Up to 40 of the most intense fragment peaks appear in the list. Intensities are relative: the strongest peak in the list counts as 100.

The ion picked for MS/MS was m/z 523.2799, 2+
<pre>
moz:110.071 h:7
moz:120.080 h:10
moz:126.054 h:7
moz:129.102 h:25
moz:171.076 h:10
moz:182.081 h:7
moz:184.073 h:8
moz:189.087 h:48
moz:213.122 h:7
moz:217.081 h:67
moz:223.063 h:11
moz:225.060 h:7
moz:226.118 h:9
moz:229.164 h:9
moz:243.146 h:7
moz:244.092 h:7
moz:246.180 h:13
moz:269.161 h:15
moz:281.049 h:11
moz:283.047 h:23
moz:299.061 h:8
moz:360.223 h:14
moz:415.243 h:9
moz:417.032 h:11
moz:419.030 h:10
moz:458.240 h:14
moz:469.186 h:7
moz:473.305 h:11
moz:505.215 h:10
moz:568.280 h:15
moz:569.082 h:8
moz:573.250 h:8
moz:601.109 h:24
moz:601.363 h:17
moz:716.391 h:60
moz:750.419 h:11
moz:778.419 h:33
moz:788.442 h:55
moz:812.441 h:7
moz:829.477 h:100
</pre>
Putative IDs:
- SEIDQINKV (99%)
Calculated mass: 1044.5451 Da | Explained intensity: 50% | Bonds covered: 6 of 8 | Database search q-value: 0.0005 | Order not fixed by the main ion series: S1-E2, K8-V9
Ions assigned:
189.087 → a2
217.081 → b2
243.146 → int NK
244.092 → int DQ
246.180 → y2
360.223 → y3
415.243 → y7^2
473.305 → y4
573.250 → b5
601.363 → y5
716.391 → y6
812.441 → y7-17
829.477 → y7

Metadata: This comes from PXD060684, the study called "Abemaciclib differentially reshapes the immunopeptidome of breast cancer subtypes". Sample organism: Homo sapiens. The sample: strain: CAMA-1; material: cell line; health: breast adenocarcinoma (HR+); treatment: abemaciclib. The workflow contained no protease digestion step. Analysis was carried out on LTQ FT.